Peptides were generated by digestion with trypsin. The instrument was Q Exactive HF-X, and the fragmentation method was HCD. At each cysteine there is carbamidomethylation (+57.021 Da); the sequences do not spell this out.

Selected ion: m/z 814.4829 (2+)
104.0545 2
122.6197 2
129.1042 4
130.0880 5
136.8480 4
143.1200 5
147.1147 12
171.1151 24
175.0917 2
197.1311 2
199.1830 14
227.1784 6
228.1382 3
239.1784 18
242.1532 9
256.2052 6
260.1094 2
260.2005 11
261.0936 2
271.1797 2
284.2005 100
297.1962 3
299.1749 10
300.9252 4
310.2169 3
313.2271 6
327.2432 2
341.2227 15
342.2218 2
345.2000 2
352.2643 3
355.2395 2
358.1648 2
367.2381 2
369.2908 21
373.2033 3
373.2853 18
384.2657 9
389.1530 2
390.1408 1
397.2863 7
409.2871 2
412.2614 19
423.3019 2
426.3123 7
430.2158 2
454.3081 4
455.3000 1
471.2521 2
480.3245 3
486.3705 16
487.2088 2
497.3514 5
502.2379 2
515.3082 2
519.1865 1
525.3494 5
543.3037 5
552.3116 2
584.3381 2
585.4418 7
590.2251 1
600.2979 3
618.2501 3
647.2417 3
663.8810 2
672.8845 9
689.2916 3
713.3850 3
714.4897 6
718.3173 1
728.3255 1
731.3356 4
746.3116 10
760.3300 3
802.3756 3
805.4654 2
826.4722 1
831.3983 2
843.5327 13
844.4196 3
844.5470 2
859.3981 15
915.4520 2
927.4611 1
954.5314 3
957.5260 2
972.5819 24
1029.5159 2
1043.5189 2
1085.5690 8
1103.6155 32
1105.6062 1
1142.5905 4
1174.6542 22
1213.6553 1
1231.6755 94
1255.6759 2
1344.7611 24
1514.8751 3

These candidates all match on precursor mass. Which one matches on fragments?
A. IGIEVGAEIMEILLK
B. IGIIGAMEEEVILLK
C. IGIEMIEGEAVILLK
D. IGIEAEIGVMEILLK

Option B: IGIIGAMEEEVILLK.

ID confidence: confident
What each peak is: M immonium (104.0545); y(1)-H2O (129.1042); y(1)-NH3 (130.0880); a(2) (143.1200); y(1) (147.1147); b(2) (171.1151); internal II-CO (199.1830); internal II (227.1784); internal IGA (242.1532); a(3) (256.2052); internal GAM (260.1094); y(2) (260.2005); internal ME (261.0936); b(3) (284.2005); internal GIIG (341.2227); internal IIGA (355.2395); internal EEV (358.1648); a(4) (369.2908); y(3) (373.2853); internal GAME (389.1530); internal MEE (390.1408); b(4) (397.2863); a(5) (426.3123); b(5) (454.3081); internal EEVI (471.2521); y(4) (486.3705); internal EEEV (487.2088); a(6) (497.3514); b(6) (525.3494); y(9)-H2O++ (543.3037); y(9)++ (552.3116); y(5) (585.4418); y(12)-H2O++ (663.8810); y(12)++ (672.8845); y(6) (714.4897); y(7) (843.5327); y(8) (972.5819); b(10) (1043.5189); y(9) (1103.6155); b(11) (1142.5905); y(10) (1174.6542); y(11)-H2O (1213.6553); y(11) (1231.6755); b(12) (1255.6759); y(12) (1344.7611); y(14) (1514.8751)